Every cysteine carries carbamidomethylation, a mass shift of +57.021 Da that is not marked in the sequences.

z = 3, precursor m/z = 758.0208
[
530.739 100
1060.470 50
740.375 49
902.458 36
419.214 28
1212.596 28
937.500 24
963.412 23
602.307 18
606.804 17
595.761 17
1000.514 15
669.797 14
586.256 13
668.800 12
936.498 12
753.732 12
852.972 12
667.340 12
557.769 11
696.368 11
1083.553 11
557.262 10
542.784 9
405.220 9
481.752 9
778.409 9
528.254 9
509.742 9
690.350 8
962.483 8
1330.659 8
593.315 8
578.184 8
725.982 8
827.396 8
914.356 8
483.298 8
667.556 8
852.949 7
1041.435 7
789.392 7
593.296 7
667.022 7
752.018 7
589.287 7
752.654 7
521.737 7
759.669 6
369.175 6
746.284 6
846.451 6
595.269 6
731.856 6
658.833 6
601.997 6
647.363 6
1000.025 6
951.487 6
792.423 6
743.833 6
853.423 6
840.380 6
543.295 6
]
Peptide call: LDHINFPVFEPST[+79.9663]PDPAPAK - 0.80; alternatively LDHINFPVFEPS[+79.9663]TPDPAPAK - 0.10
Source protein: Nonsense-mediated mRNA decay factor SMG8 (SMG8, Q8ND04); Residues: 645-664; Measured neutral mass: 2271.041 Da
Assigned peaks (best match): 530.739 = y10++; 1060.470 = y10+; 740.375 = b6+; 419.214 = b7++; 1212.596 = b10+; 963.412 = y9+; 606.804 = b10++; 586.256 = y11-H2O++; 668.800 = y12++; 936.498 = b8+; 1083.553 = b9+; 481.752 = y10-H3PO4++; 778.409 = y8-H3PO4+; 962.483 = y10-H3PO4+; 578.184 = int. PST[+79.9663]PD; 483.298 = y5+; 593.296 = b5+; 752.018 = p-H2O+++; 521.737 = y10-H2O++; 595.269 = y11++; 840.380 = y15++

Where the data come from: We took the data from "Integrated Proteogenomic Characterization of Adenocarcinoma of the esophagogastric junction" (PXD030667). Material from Homo sapiens was analysed. Protease for the digest: trypsin. For these measurements the instrument was autoflex.